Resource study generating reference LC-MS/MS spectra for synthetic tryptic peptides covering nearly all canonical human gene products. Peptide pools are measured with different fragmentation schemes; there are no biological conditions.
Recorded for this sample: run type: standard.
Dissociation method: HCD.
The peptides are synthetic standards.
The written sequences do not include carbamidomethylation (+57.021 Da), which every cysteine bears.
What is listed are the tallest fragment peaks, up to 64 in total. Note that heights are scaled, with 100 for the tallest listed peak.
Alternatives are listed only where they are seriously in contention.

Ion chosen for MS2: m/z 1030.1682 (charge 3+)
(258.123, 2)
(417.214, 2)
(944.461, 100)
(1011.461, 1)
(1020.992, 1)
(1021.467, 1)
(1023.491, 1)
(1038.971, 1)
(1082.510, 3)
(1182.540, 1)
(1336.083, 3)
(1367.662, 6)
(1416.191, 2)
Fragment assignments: 1082.510: y(20)++, 1367.662: y(26)++, 1416.191: y(27)++, 944.461: y(27)+++, 258.123: b(2)+
Matches:
* AWPPAGMTIPEEDADVGQGSKYCLVAIGR: 60%